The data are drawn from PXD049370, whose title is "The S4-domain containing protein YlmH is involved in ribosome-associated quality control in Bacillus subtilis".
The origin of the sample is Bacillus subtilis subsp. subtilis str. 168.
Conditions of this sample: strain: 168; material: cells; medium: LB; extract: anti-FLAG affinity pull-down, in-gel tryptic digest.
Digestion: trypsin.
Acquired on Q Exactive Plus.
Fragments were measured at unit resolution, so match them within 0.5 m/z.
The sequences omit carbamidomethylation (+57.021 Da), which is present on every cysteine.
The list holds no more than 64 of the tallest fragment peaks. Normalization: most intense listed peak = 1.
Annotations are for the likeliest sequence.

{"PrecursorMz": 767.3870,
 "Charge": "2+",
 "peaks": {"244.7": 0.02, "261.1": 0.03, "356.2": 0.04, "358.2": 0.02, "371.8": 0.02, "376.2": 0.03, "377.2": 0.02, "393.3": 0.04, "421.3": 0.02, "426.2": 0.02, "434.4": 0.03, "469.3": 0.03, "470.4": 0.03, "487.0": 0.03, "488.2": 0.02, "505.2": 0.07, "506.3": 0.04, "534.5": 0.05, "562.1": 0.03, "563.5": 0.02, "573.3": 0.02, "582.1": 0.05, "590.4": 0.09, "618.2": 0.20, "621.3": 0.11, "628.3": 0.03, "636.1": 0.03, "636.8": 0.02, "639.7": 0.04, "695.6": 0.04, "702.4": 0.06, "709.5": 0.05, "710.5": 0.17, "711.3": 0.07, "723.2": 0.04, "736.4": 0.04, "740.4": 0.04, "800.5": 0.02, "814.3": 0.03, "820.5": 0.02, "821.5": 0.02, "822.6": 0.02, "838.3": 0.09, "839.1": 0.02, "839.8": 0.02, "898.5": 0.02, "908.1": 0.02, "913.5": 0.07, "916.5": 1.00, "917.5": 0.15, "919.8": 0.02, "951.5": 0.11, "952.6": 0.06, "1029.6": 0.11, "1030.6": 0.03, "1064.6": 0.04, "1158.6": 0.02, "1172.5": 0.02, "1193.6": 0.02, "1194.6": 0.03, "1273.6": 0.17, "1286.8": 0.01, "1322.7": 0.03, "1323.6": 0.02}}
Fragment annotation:
  621.3 y5+
  916.5 y8+ +PVV
  1029.6 y9+ +L
  1273.6 y11+ +DE
  261.1 b2+ +FL
  376.2 b3+ +D
  505.2 b4+ +E
  618.2 b5+ +L
  814.3 b7+ +PV
  913.5 b8+ +V
  702.4 y6-H2O+
  358.2 b3-H2O+
  590.4 a5+
  917.5 y8+ iso1
  1030.6 y9+ iso1
Rank 1: FLDELPVVDETEK (0.99)
Modified residues: none
Molecular formula: C69H108N14O25
Intensity explained: 56%
Bond coverage: 6 of 12
From protein: Uncharacterized protein YddK (yddK, P96648)
Position in protein: 86-98
Species: Bacillus subtilis
Precursor neutral mass: 1532.759 Da
Order taken from the database: F1-L2, P6-V7, D9-K13